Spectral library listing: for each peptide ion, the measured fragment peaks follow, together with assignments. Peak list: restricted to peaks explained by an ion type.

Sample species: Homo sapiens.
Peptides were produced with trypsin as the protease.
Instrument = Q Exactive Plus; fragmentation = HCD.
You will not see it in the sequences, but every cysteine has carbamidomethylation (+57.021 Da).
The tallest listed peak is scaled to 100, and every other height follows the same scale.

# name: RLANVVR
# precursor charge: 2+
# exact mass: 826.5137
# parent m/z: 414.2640
(72.08 100) = Imm-V
(86.10 41) = Imm-L/I
(112.09 12) = Imm-R-17
(157.11 6) = y1-18
(158.09 13) = y1-17
(175.12 77) = y1
(257.16 6) = y2-17
(405.75 31) = parent-17^2
(455.27 5) = b4
(554.34 10) = b5
(558.33 4) = y5
(625.42 4) = a6
(653.41 12) = b6
(671.42 11) = y6
//
Confidence: high

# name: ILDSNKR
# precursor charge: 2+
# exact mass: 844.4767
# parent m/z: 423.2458
(60.05 2) = Imm-S
(84.08 6) = Imm-K-17
(86.10 100) = Imm-L/I
(175.12 9) = y1
(199.18 37) = a2
(227.17 9) = b2
(310.16 5) = y5^2
(366.70 20) = y6^2
(504.29 13) = y4
(602.29 2) = y5-17
(619.32 42) = y5
(732.40 17) = y6
//
Confidence: high

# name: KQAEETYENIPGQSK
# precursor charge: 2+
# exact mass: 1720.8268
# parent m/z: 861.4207
(129.10 31) = y1-18
(147.11 4) = y1
(172.11 2) = int QA-28
(200.10 2) = int QA
(216.13 1) = y2-18
(234.14 13) = y2
(239.15 9) = b2-18
(240.13 12) = b2-17
(257.16 7) = b2
(283.14 13) = int PGQ
(328.20 5) = b3
(370.17 5) = int PGQS
(419.22 5) = y4
(457.24 2) = b4
(498.27 6) = y5-18
(499.25 5) = y5-17
(516.28 100) = y5
(629.36 8) = y6
(687.34 2) = b6
(743.41 5) = y7
(850.39 5) = b7
(852.41 5) = parent-18^2
(852.91 7) = parent-17^2
(872.44 2) = y8
(979.44 2) = b8
(1035.51 6) = y9
(1093.49 8) = b9
(1136.55 5) = y10
(1178.56 2) = a10
(1188.55 2) = b10-18
(1189.55 5) = b10-17
(1206.56 24) = b10
(1265.59 6) = y11
(1394.67 4) = y12
(1465.68 14) = y13
(1576.74 2) = y14-17
(1593.72 2) = y14
//
Confidence: high

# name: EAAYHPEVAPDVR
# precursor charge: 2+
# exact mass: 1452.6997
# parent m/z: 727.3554
(110.07 49) = Imm-H
(136.08 8) = Imm-Y
(143.08 2) = int AA
(175.12 11) = y1
(201.09 6) = b2
(272.12 14) = b3
(274.19 100) = y2
(301.13 3) = int YH
(364.16 4) = int HPE
(486.27 3) = y4
(544.25 15) = a5
(554.23 3) = b5-18
(557.30 3) = y5
(572.25 21) = b5
(656.37 7) = y6
(718.34 2) = parent-18^2
(882.47 68) = y8
//
Confidence: high

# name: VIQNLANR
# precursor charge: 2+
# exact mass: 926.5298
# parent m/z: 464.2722
(72.08 49) = Imm-V
(84.04 14) = Imm-Q-17
(86.10 100) = Imm-L/I
(87.06 2) = Imm-N
(101.07 29) = Imm-Q
(112.09 2) = Imm-R-17
(175.12 17) = y1
(185.16 69) = a2
(213.16 17) = b2
(242.15 2) = int IQ
(243.11 3) = int QN
(289.16 6) = y2
(341.22 2) = b3
(343.17 2) = y3-17
(356.19 3) = int IQN
(360.20 15) = y3
(473.28 8) = y4
(587.33 22) = y5
(698.36 11) = y6-17
(715.38 45) = y6
//
Confidence: high